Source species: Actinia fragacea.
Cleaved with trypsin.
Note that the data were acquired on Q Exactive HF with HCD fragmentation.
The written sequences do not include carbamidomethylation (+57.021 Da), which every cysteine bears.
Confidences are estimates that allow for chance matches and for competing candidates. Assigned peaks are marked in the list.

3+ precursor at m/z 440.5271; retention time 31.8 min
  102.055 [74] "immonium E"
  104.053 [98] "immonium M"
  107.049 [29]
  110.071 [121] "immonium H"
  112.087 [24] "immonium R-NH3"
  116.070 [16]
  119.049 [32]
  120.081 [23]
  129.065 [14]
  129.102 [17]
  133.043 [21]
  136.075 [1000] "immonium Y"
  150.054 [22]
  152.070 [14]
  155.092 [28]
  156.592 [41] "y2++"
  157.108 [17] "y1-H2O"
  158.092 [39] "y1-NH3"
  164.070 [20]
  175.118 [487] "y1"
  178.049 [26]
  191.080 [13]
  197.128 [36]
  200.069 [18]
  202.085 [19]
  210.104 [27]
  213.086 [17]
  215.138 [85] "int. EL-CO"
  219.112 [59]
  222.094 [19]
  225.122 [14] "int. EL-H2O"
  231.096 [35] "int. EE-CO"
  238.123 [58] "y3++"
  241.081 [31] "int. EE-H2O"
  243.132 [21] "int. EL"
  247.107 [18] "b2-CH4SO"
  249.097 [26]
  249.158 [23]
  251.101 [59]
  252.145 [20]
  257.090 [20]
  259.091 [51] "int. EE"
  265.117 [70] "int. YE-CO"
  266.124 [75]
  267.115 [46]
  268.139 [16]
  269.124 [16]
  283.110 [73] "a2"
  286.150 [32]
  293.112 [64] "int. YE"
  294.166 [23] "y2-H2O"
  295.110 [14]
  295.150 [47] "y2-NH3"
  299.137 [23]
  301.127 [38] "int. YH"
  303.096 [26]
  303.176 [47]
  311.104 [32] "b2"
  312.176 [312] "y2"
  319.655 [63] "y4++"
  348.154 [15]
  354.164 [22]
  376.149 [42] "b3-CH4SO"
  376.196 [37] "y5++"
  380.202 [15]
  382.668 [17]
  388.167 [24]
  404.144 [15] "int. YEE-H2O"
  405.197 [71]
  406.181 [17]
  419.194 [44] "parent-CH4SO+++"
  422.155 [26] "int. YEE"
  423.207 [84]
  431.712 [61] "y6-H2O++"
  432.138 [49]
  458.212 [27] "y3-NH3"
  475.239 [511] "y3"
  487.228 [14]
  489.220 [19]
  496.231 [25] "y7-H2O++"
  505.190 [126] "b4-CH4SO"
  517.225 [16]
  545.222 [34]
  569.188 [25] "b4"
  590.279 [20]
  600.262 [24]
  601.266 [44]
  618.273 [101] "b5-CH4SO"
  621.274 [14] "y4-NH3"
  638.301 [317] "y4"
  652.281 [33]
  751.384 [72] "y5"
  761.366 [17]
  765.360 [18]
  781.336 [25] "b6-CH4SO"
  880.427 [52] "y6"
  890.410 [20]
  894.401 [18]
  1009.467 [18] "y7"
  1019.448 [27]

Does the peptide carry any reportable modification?
Yep: oxidation on M1.

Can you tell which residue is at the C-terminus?
It is arginine (R).

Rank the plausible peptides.
M[Oxidation]YEELYYHR (99%)

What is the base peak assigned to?
Assignment for m/z 136.075: immonium Y, i.e. the immonium ion of tyrosine.